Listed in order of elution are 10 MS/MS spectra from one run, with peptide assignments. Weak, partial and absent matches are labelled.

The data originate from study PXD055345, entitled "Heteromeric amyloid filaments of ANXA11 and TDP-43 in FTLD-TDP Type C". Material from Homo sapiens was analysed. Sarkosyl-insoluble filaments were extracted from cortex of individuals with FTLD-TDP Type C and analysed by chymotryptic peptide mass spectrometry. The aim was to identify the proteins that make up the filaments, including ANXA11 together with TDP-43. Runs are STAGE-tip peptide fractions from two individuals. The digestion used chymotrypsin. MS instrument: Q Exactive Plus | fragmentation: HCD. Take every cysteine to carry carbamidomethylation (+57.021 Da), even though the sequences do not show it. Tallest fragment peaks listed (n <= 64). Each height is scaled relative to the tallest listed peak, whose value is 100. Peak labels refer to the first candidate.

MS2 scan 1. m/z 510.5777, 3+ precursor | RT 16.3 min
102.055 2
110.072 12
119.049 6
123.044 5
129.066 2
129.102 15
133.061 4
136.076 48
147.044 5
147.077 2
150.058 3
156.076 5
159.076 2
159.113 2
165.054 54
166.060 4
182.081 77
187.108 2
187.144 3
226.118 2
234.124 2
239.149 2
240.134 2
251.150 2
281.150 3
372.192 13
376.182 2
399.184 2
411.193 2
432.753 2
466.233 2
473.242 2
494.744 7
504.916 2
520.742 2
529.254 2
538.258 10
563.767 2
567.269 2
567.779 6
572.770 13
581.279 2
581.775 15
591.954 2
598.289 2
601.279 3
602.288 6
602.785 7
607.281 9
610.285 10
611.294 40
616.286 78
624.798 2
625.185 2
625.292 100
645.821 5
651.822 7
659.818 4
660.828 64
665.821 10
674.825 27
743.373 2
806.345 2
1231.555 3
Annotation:
Imm-E 102.055
Imm-Y 136.076
internal TG 159.076
internal SV-CO 159.113
y1 182.081
internal SV 187.108
b2-NH3 239.149
y2 281.150
b6++ 372.192
b8++ 466.233
b9++ 494.744
b10-H2O++ 529.254
b10++ 538.258
b11-H2O++ 572.770
b11++ 581.775
b12-H2O++ 616.286
b12++ 625.292
b13-H2O++ 665.821
b13++ 674.825
b6 743.373
b12-H2O 1231.555
Proposed sequence: VRERSDSTGSSSVY [almost certain]
Chemical formula: C61H100N20O26; Calculated monoisotopic mass: 1528.7118 Da; Precursor mass error: -0.3 ppm; Source protein: Regulator of microtubule dynamics protein 3 (RMDN3, Q96TC7); Taxon: Homo sapiens; Observed mass: 1528.711 Da; Order not fixed by the main ion series: V1-D6, S7-T8

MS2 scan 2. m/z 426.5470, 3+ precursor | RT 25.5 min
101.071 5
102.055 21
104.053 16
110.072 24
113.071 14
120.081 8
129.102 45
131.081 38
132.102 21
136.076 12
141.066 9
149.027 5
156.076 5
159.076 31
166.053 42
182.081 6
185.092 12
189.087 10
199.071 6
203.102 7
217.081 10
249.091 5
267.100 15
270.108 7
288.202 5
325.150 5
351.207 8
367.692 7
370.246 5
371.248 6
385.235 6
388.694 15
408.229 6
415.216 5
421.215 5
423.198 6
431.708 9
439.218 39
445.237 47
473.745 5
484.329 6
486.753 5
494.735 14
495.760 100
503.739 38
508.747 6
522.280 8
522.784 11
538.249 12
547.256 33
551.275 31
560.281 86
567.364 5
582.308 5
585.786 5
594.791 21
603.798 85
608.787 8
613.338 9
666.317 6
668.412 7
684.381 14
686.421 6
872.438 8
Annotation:
Imm-E 102.055
Imm-M 104.053
a2 131.081
y1 132.102
b2-H2O 141.066
b2 159.076
internal SE-CO 189.087
internal SE-H2O 199.071
internal SE 217.081
b3-H2O 270.108
y2 288.202
y6++ 351.207
y8++ 445.237
y9-H2O++ 486.753
y9++ 495.760
y10-H2O++ 551.275
y10++ 560.281
y11-H2O++ 594.791
y11++ 603.798
y5-NH3 613.338
y6-NH3 684.381
y8-NH3 872.438
Proposed sequence: ASETGMAGRERL [almost certain]
Chemical formula: C50H88N18O19S; Calculated monoisotopic mass: 1276.6194 Da; Precursor mass error: -0.2 ppm; Source protein: Spectrin beta chain, non-erythrocytic 4 (SPTBN4, Q9H254); Taxon: Homo sapiens; Observed mass: 1276.619 Da; Order not fixed by the main ion series: G5-M6, A7-E10

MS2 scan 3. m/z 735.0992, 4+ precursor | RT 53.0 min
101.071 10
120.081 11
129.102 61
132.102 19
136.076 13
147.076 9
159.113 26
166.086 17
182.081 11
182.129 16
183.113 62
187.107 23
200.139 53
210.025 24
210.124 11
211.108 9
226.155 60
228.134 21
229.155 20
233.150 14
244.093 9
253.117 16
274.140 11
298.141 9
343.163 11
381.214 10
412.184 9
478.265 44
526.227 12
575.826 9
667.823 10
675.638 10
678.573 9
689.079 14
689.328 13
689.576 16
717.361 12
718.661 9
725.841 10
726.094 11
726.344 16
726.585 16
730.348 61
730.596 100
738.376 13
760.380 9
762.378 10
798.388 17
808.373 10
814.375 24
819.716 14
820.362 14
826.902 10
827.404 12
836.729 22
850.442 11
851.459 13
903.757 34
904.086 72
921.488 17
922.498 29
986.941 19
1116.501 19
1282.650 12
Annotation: none made
Proposed sequence: no confident match
Observed mass: 2936.368 Da

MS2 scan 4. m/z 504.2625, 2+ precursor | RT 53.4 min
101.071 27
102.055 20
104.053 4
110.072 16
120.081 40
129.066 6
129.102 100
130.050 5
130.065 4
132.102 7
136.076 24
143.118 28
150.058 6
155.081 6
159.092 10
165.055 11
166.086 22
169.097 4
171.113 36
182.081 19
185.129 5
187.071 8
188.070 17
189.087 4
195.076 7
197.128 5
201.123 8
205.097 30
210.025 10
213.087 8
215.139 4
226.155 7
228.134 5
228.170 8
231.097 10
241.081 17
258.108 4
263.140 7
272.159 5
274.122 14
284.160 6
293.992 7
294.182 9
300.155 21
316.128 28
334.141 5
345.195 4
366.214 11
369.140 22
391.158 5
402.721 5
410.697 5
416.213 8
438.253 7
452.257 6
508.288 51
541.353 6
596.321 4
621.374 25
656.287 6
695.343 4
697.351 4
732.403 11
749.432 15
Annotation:
Imm-Q 101.071
a1 102.055
Imm-Y 136.076
y1 182.081
a2 231.097
b2-H2O 241.081
b3-H2O 369.140
y4 508.288
y5 621.374
b6-H2O 695.343
y6-NH3 732.403
y6 749.432
Proposed sequence: EEQLGRLY [almost certain]
Chemical formula: C44H70N12O15; Calculated monoisotopic mass: 1006.5084 Da; Precursor mass error: +2.1 ppm; Source protein: Spermine synthase (SMS, P52788); Taxon: Homo sapiens; Observed mass: 1006.510 Da; Order not fixed by the main ion series: G5-L7

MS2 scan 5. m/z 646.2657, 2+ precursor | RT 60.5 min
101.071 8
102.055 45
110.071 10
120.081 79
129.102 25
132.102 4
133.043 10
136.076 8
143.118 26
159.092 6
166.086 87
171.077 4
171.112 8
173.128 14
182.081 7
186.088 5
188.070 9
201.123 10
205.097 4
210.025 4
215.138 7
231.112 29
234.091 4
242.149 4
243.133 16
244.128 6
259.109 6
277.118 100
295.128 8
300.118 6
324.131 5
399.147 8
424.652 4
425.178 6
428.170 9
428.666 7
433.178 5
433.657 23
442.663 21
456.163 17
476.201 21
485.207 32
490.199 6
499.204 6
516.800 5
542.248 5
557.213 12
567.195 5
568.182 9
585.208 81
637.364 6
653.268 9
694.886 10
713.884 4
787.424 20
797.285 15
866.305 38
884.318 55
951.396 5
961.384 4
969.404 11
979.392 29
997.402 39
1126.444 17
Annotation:
Imm-E 102.055
Imm-H 110.071
Imm-F 120.081
a1 133.043
y1 166.086
internal SL-CO 173.128
internal SL 201.123
internal LE-CO 215.138
a2 234.091
internal LE 243.133
y2-H2O 277.118
y2 295.128
internal PDS 300.118
internal GHE 324.131
b7++ 399.147
internal TGHE 425.178
a4 428.170
b8-H2O++ 433.657
b8++ 442.663
b4 456.163
b9-H2O++ 490.199
b9++ 499.204
internal PDSLE 542.248
a5 557.213
b5-H2O 567.195
b5 585.208
b7 797.285
b8-H2O 866.305
b8 884.318
a9 969.404
b9-H2O 979.392
b9 997.402
b10 1126.444
Proposed sequence: CTGHEPDSLEF [almost certain]
Chemical formula: C54H78N14O21S; Calculated monoisotopic mass: 1290.5187 Da; Precursor mass error: -1.4 ppm; Source protein: Alkyldihydroxyacetonephosphate synthase, peroxisomal (AGPS, O00116); Taxon: Homo sapiens; Observed mass: 1290.517 Da; Order not fixed by the main ion series: C1-H4, P6-D7

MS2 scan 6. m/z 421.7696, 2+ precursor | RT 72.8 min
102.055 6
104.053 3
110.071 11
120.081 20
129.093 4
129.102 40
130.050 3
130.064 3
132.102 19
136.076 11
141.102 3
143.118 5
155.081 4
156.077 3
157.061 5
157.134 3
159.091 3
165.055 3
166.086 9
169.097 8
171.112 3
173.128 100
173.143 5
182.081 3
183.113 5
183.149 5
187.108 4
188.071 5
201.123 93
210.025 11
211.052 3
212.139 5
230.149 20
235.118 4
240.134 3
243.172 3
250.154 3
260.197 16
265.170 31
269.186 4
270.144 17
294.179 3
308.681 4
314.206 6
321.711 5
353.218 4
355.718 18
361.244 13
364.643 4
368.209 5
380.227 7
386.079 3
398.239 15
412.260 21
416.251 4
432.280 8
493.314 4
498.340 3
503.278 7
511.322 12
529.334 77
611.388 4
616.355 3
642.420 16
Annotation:
y1 132.102
internal PA-CO 141.102
internal PA 169.097
a2 173.128
b2-H2O 183.113
b2 201.123
internal TK-H2O 212.139
internal TK 230.149
y2-NH3 243.172
y2 260.197
y5++ 265.170
internal PAT 270.144
b3 314.206
y6++ 321.711
y3 361.244
internal PATK 398.239
y4 432.280
y5-H2O 511.322
y5 529.334
y6 642.420
Proposed sequence: SLLPATKL [almost certain]
Chemical formula: C39H71N9O11; Calculated monoisotopic mass: 841.5273 Da; Precursor mass error: -3.1 ppm; Source protein: Acetyl-CoA acetyltransferase, mitochondrial (ACAT1, P24752); Taxon: Homo sapiens; Observed mass: 841.525 Da; Order not fixed by the main ion series: S1-L2

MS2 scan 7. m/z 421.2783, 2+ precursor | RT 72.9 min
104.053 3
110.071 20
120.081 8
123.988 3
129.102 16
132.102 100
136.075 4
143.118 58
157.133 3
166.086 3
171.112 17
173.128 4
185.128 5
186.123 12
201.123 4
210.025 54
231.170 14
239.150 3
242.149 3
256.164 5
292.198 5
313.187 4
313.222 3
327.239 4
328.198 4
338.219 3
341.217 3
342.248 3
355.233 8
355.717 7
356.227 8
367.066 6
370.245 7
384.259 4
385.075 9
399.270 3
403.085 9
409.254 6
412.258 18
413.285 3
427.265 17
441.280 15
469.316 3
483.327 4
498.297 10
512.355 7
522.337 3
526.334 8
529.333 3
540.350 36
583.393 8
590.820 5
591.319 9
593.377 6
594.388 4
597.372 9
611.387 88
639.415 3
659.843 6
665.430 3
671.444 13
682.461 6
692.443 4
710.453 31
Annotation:
y1 132.102
a2 143.118
internal AI-CO 157.133
b2 171.112
internal AI 185.128
internal GK 186.123
y2 231.170
internal AIA 256.164
internal KAI 313.222
b4-H2O 338.219
internal AIAV 355.233
b4 356.227
internal IGKA 370.245
internal KAIA 384.259
a5 399.270
b5-H2O 409.254
b5 427.265
a6 512.355
b6-H2O 522.337
b6 540.350
a7 583.393
b7-H2O 593.377
b7 611.387
y7 671.444
a8 682.461
b8-H2O 692.443
b8 710.453
Proposed sequence: GIGKAIAVL [highly likely]
Chemical formula: C39H72N10O10; Calculated monoisotopic mass: 840.5433 Da; Precursor mass error: -1.5 ppm; Source protein: ATP-dependent 6-phosphofructokinase, muscle type (PFKM, P08237); Taxon: Homo sapiens; Observed mass: 840.542 Da; Order not fixed by the main ion series: G1-I2, G3-K4

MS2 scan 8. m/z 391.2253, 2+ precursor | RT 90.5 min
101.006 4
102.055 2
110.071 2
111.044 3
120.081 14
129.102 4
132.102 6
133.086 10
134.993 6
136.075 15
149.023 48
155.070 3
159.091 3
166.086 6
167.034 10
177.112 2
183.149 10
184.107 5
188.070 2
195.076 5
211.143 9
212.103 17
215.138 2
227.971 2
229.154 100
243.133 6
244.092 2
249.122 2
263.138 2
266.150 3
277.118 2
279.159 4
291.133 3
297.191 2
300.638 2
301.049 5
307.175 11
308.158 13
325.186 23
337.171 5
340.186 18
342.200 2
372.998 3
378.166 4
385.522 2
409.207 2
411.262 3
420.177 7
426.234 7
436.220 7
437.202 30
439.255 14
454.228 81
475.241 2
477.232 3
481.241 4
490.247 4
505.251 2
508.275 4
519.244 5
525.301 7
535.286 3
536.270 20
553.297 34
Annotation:
Imm-E 102.055
y1 132.102
a2 184.107
b2-NH3 195.076
y2-H2O 211.143
b2 212.103
internal LE-CO 215.138
y2 229.154
internal LE 243.133
a3 297.191
b3-H2O 307.175
b3-NH3 308.158
b3 325.186
internal PLE 340.186
internal LEV 342.200
a4 426.234
b4-H2O 436.220
b4-NH3 437.202
y4-H2O 439.255
b4 454.228
a5 525.301
b5-H2O 535.286
b5-NH3 536.270
b5 553.297
Proposed sequence: NPLEVPL [highly likely]
Chemical formula: C36H60N8O11; Calculated monoisotopic mass: 780.4382 Da; Precursor mass error: -2.7 ppm; Source protein: Cytochrome c oxidase subunit 3 (MT-CO3, P00414); Taxon: Homo sapiens; Observed mass: 780.436 Da; Order not fixed by the main ion series: N1-P2

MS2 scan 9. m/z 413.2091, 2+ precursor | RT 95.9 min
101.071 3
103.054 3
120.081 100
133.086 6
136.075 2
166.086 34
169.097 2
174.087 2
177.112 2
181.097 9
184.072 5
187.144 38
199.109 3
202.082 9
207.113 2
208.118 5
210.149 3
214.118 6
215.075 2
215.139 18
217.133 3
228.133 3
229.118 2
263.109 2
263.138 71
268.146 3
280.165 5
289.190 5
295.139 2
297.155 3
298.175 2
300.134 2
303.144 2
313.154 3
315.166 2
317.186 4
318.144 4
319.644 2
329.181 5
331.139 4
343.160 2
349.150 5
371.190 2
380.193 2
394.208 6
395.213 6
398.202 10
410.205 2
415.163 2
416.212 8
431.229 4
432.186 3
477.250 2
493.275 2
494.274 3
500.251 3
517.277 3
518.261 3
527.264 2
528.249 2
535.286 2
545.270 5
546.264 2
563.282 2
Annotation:
Imm-F 120.081
y1 166.086
internal NS-CO 174.087
internal NS-H2O 184.072
a2 187.144
internal NS 202.082
b2 215.139
internal LN 228.133
y2 263.138
internal LNS-H2O 297.155
internal LNS 315.166
b3 329.181
internal NSF-H2O 331.139
internal NSF 349.150
b4-H2O 398.202
y3 410.205
b4 416.212
a5 535.286
b5-H2O 545.270
b5 563.282
Proposed sequence: TLNSFPF [highly likely]
Chemical formula: C40H56N8O11; Calculated monoisotopic mass: 824.4069 Da; Precursor mass error: -3.9 ppm; Source protein: Aldehyde dehydrogenase family 3 member A2 (ALDH3A2, P51648); Taxon: Homo sapiens; Observed mass: 824.404 Da; Order not fixed by the main ion series: T1-L2

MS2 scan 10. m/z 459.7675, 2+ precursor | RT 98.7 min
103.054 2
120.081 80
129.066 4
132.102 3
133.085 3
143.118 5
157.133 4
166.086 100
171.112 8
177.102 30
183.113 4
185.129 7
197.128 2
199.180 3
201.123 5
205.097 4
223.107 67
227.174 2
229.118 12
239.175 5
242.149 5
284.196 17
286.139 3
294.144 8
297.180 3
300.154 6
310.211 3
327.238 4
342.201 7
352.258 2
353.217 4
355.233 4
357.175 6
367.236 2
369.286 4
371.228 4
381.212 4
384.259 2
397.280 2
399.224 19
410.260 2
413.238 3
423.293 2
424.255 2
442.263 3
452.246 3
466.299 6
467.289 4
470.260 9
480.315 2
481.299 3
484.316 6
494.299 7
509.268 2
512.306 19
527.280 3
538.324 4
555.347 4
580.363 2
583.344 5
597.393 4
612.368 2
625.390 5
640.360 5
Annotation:
Imm-F 120.081
internal AG 129.066
a2 143.118
internal IA-CO 157.133
y1 166.086
b2 171.112
internal IA 185.129
internal IL-CO 199.180
internal LD-CO 201.123
y2-H2O 205.097
y2 223.107
internal IL 227.174
internal LD 229.118
internal IAG 242.149
b3 284.196
y3 294.144
internal DIA 300.154
internal ILD 342.201
internal DIAG 357.175
a4 369.286
b4 397.280
internal GILD 399.224
internal LDIA 413.238
b5-H2O 494.299
b5 512.306
a6 597.393
b6 625.390
Proposed sequence: IGILDIAGF [about even]; LGILDIAGF [about even]
I/L variants: identical fragment masses.
Observed mass: 917.520 Da